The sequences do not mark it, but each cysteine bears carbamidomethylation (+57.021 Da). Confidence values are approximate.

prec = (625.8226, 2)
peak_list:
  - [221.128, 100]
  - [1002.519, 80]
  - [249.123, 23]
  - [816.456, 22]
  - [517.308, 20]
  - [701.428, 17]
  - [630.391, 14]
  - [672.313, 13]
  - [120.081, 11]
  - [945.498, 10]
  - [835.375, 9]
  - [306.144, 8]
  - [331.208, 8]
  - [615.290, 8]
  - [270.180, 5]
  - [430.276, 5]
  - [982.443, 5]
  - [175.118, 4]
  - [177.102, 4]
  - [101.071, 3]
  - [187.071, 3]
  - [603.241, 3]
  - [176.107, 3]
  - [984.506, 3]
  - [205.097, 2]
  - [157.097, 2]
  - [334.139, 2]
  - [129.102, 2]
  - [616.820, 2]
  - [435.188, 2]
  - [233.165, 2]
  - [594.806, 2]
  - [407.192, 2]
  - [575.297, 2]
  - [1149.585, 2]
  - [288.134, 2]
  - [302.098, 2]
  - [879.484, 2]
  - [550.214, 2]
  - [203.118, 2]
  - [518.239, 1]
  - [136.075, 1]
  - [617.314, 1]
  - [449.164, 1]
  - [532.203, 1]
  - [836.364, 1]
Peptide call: TFGEDALSVGVR
Confidence: confident
Calculated mass: 1249.6303 Da
Error: +0.3 ppm
Matched intensity: 85%
Cleavages seen: 10 of 11
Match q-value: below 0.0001
Species: Nezara viridula
Measured neutral mass: 1249.631 Da
Annotation: 120.081 imm(F), 175.118 y1, 177.102 internal FG-CO, 187.071 internal GE, 205.097 internal FG, 221.128 a2, 249.123 b2, 288.134 b3-H2O, 302.098 internal GED, 306.144 b3, 331.208 y3, 334.139 internal FGE, 407.192 a4, 430.276 y4, 435.188 b4, 449.164 internal FGED, 517.308 y5, 532.203 b5-H2O, 550.214 b5, 575.297 y11^2, 603.241 b6-H2O, 616.820 precursor-H2O^2, 617.314 precursor-NH3^2, 630.391 y6, 701.428 y7, 816.456 y8, 945.498 y9, 984.506 y10-H2O, 1002.519 y10, 1149.585 y11
Probably co-isolated: GVLFYGPPGCGK, 2+, precursor 626.31. Ions: 157.097 b2, 270.180 b3, 518.239 y5, 615.290 y6, 672.313 y7, 835.375 y8, 982.443 y9

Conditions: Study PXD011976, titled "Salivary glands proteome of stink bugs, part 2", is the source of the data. The sample derives from Nezara viridula. Salivary gland proteomes of two phytophagous stink bugs, the invasive brown marmorated stink bug and the native southern green stink bug, were characterised by LC-MS/MS to compare salivary protein functions relevant to plant-insect interactions. This part of the dataset holds the southern green stink bug sample. Sample details: material: salivary glands; sex and stage: mature female; extract: soluble protein extract, trypsin digest. Protease used: trypsin. Acquisition instrument: Q Exactive Plus.